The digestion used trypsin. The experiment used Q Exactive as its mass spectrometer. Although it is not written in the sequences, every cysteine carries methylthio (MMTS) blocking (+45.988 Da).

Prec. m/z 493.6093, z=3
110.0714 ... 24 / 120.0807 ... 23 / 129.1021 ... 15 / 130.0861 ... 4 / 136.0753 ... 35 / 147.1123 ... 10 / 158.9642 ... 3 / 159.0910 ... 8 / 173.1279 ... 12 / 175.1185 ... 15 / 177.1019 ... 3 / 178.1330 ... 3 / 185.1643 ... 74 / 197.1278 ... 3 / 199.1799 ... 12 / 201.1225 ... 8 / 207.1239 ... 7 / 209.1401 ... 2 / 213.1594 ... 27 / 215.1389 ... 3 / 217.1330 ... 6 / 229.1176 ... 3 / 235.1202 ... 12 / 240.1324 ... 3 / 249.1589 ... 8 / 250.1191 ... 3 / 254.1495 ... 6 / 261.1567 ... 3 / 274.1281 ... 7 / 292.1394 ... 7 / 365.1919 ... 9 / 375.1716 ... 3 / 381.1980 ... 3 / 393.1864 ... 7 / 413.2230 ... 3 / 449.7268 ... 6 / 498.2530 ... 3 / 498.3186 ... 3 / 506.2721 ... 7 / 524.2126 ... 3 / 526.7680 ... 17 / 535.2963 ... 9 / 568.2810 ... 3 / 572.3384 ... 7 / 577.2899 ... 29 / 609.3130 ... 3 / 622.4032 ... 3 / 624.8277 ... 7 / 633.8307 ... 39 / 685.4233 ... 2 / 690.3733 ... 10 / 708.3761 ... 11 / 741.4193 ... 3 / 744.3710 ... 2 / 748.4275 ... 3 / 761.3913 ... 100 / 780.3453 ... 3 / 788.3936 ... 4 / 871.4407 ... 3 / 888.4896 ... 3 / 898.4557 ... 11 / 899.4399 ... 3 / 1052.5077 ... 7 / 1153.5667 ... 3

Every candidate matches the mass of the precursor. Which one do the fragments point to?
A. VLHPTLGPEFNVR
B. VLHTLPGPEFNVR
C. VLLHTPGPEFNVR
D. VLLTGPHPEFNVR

D
b and y ions matched to peaks: 7 for A, 7 for B, 9 for C and 14 for D.

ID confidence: very strong
Explained peaks:
| m/z | ion |
|---|---|
| 110.0714 | imm H |
| 120.0807 | imm F |
| 175.1185 | y1+ |
| 185.1643 | a2+ |
| 197.1278 | internal-LT-H2O |
| 207.1239 | internal-PH-CO |
| 213.1594 | b2+ |
| 215.1389 | internal-LT |
| 235.1202 | internal-PH |
| 292.1394 | internal-GPH |
| 381.1980 | y6++ |
| 393.1864 | internal-TGPH |
| 449.7268 | y7++ |
| 498.2530 | y8++ |
| 526.7680 | y9++ |
| 535.2963 | y4+ |
| 568.2810 | y10-H2O++ |
| 577.2899 | y10++ |
| 624.8277 | y11-H2O++ |
| 633.8307 | y11++ |
| 690.3733 | y12++ |
| 744.3710 | y6-NH3+ |
| 761.3913 | y6+ |
| 898.4557 | y7+ |
| 1052.5077 | y9+ |
| 1153.5667 | y10+ |